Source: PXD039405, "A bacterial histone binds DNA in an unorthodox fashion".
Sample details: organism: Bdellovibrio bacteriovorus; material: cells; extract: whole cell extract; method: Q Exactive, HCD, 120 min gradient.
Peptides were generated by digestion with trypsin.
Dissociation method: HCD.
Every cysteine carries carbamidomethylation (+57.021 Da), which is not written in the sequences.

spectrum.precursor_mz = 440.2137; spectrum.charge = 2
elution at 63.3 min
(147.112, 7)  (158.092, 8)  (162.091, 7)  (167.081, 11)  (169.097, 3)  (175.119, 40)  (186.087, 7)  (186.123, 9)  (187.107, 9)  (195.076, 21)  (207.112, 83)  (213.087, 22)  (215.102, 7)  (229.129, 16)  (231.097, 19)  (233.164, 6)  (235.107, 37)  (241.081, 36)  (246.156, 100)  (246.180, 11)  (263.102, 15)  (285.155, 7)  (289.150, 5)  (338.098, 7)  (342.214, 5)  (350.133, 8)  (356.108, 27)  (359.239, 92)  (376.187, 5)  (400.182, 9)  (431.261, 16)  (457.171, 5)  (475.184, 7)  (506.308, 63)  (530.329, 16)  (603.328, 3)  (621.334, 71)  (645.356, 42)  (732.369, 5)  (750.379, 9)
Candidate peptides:
1) EEDFIAR 0.99
PTMs: none | Calculated mass: 878.4134 Da | Precursor mass error: -0.6 ppm | Explained intensity: 63% | Cleavages seen: 6 of 6 | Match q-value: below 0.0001 | Neutral mass: 878.413 Da
Assignments:
y1 +R	175.119
y2 +A	246.156
y3 +I	359.239
y4 +F	506.308
y5 +D	621.334
y6 +E	750.379
y1-NH3	158.092
y2-NH3	229.129
y3-NH3	342.214
y5-H2O	603.328
y6-H2O	732.369
b2-H2O	241.081
b3-H2O	356.108
a2	231.097
int. DF-CO	235.107
int. DF	263.102
int. DFI	376.187